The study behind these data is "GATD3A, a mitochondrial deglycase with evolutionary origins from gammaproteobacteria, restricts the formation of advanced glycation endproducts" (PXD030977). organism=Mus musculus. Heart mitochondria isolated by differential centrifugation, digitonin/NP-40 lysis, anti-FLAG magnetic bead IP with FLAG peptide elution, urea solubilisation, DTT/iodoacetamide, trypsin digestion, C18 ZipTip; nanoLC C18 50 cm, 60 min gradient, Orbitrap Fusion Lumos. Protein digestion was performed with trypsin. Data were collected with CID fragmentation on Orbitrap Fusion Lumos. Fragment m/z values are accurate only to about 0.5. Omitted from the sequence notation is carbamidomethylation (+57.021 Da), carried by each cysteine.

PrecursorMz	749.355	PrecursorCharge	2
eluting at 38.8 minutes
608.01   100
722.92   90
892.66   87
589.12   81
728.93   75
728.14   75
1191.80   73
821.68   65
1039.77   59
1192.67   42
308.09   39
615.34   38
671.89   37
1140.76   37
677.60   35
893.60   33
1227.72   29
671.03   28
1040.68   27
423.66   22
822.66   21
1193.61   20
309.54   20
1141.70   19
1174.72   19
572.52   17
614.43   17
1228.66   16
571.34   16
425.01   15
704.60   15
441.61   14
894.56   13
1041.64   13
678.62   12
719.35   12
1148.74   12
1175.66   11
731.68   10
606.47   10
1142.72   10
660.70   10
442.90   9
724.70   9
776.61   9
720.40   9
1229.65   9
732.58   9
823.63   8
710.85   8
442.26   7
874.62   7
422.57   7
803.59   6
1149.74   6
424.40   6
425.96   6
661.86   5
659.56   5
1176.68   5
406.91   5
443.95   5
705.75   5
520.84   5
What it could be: {"[Carbamyl]-NLSTFAVDGKDCK": 0.85}
Modified residues: carbamylation on the N-terminus | Backbone bonds with an ion: 9 of 12 | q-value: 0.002 | Protein: Glutamine amidotransferase-like class 1 domain-containing protein 3, mitochondrial (Gatd3, Q9D172) | Residues the ladder does not order: D8-K10, C12-K13
What each peak is: y8 = 892.66, b11 = 1191.80, y7 = 821.68, y9 = 1039.77, b11 M+1 = 1192.67, y10 = 1140.76, b6 = 677.60, y8 M+1 = 893.60, y11 = 1227.72, y12^2 = 671.03, y9 M+1 = 1040.68, y7 M+1 = 822.66, y10 M+1 = 1141.70, b11-NH3 = 1174.72, y11^2 = 614.43, y11 M+1 = 1228.66, y6-H2O = 704.60, b4-H2O = 441.61, b6 M+1 = 678.62, b11-NH3 M+1 = 1175.66, b5 = 606.47, b7 = 776.61, b4-NH3 = 442.26, y3 = 422.57, y7-H2O = 803.59, b6-H2O = 659.56, y6-H2O M+1 = 705.75